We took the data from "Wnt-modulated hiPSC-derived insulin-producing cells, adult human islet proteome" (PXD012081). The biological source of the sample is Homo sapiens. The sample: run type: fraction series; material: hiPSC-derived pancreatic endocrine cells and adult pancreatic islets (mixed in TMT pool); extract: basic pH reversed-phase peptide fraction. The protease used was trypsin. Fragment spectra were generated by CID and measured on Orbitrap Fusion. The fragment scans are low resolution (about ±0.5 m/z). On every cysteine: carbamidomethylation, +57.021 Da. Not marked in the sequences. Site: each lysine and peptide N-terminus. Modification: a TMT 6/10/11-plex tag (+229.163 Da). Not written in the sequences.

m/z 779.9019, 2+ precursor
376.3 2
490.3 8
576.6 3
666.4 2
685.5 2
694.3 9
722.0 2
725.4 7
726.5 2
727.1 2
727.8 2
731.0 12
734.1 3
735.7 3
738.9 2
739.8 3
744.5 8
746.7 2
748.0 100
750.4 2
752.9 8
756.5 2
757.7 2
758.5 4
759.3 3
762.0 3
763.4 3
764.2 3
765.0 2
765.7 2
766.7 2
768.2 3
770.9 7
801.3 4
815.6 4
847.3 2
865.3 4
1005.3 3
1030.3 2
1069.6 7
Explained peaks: y1 +K = 376.3 | y2 +N = 490.3 | b3 +WYD = 694.3 | b6 +LM(ox)D = 1069.6 | p-18^2+ = 770.9
Shortlist:
1) WYDLM(ox)DNK: 90%
Mods: oxidation on M5
Molecular formula: C65[13C]8H109N13[15N]2O20S
Calculated mass: 1557.7903 Da
Precursor mass error: -0.7 ppm
Bonds covered: 3 of 7
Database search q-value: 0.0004
From protein: Extended synaptotagmin-1 (ESYT1, Q9BSJ8)
Position in protein: 1092-1099
Organism: Homo sapiens
Order taken from the database: W1-D3, L4-D6